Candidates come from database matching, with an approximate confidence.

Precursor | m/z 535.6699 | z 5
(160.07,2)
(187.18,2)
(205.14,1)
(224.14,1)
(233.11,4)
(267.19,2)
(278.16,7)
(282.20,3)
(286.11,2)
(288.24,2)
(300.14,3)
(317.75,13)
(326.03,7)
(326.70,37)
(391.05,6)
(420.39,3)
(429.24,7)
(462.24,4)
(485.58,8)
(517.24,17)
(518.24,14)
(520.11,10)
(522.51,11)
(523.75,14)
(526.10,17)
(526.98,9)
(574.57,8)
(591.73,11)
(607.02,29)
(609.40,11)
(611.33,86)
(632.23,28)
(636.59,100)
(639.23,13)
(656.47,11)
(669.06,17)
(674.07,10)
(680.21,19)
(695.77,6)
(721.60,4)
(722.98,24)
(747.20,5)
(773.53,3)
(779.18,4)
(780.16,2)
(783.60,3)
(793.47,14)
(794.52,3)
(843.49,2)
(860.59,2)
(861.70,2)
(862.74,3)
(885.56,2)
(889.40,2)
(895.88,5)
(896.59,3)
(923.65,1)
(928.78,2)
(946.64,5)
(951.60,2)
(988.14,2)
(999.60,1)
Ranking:
  MTFK(+8)QEENTIEVVR(+10)PSDSK(+8)EDR(+10): 0.99
Chemical formula: C86[13C]24H180N20[15N]12O41S; Theoretical neutral mass: 2673.3154 Da; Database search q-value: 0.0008; Residues the ladder does not order: M1-T2, F3-E6, N8-T9, V12-R14, P15-S16, S18-K19, D21-R22
What each peak is: 233.11 b2, 282.20 y2-H2O, 300.14 y2, 326.70 y5^2, 429.24 y3, 520.11 y13^3, 591.73 y15^3, 636.59 b16^3, 680.21 b11^2, 722.98 y12^2, 773.53 b6, 862.74 b14^2

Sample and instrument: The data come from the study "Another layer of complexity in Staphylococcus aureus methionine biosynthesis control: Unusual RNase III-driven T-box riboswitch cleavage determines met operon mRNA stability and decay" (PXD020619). organism=Staphylococcus aureus subsp. aureus str. Newman. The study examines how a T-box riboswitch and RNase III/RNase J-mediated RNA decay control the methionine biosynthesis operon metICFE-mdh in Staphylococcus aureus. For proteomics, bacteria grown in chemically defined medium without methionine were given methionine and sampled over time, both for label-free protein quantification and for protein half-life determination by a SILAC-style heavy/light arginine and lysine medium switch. Conditions of this sample: strain: Newman; material: cells; medium: chemically defined medium without methionine; treatment: methionine addition after methionine deprivation; dose: 10 mM methionine. Protease for the digest: trypsin. The fragment scans are low resolution (about ±0.5 m/z).